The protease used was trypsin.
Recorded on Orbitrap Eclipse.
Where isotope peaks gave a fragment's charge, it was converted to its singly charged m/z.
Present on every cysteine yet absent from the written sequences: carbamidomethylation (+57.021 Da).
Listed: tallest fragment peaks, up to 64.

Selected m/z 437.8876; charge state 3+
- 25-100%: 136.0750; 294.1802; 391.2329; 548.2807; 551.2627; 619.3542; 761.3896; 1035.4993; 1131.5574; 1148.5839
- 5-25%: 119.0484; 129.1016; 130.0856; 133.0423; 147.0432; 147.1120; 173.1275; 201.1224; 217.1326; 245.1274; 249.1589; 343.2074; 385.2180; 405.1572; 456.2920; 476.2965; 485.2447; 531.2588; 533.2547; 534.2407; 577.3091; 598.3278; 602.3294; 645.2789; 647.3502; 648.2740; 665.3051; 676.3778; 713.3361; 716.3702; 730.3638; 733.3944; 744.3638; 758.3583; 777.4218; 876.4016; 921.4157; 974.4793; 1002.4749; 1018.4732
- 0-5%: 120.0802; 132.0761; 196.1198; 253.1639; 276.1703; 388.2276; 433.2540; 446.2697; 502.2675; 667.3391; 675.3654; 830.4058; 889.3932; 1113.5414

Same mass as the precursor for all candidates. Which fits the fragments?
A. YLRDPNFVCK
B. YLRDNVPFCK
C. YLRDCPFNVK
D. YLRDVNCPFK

Best fit: D
Totals of matched b and y ions: 6 for A, 8 for B, 6 for C and 15 for D.

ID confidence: 99%
Interpreted peaks: Y immonium at 136.0750; y9 at 1148.5839; b4 at 548.2807; y3 at 391.2329; b6 at 761.3896; y9-NH3 at 1131.5574; a5 at 619.3542; y8 at 1035.4993; y2 at 294.1802; y4 at 551.2627; y1 at 147.1120; b5 at 647.3502; b3 2+ at 217.1326; a2 at 249.1589; C(cam) immonium at 133.0423; y1-H2O at 129.1016; y5 at 665.3051; b8 at 1018.4732; y1-NH3 at 130.0856; internal PF at 245.1274; internal LRD at 385.2180; b6-NH3 at 744.3638; y4-NH3 at 534.2407; internal CPF at 405.1572; internal RDVN at 485.2447; y5-NH3 at 648.2740; b7 at 921.4157; a6 at 733.3944; b4-NH3 at 531.2588; y4-H2O at 533.2547; F immonium at 120.0802; b3 at 433.2540; y2-H2O at 276.1703; y3 2+ at 196.1198